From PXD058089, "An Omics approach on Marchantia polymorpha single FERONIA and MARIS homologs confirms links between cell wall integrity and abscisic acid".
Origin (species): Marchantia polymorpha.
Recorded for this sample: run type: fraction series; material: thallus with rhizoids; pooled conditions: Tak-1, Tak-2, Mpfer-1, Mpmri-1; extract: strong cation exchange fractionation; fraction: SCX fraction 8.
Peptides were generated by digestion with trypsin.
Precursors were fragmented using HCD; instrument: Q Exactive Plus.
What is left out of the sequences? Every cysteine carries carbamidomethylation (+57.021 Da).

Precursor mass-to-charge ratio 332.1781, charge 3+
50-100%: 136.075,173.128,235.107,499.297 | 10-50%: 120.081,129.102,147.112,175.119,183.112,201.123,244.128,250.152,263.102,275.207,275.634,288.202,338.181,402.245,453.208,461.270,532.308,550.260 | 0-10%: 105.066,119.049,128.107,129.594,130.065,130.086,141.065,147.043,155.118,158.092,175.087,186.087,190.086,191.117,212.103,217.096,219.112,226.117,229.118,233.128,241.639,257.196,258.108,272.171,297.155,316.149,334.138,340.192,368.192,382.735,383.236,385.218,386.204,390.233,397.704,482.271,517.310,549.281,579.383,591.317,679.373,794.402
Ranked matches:
1. SIDFAADKK (confident)
Modifications: none | Elemental formula: C44H71N11O15 | Matched intensity: 38%
Identified fragments:
m/z 147.112: y1
m/z 275.207: y2
m/z 390.233: y3
m/z 461.270: y4
m/z 532.308: y5
m/z 679.373: y6
m/z 340.192: y6²⁺
m/z 794.402: y7
m/z 397.704: y7²⁺
m/z 201.123: b2
m/z 316.149: b3
m/z 129.102: y1-H2O
m/z 130.086: y1-NH3
m/z 257.196: y2-H2O
m/z 129.594: y2-NH3²⁺
m/z 183.112: b2-H2O
m/z 173.128: a2
m/z 258.108: internal AAD
m/z 334.138: internal DFA
m/z 386.204: internal AADK
m/z 120.081: Imm-F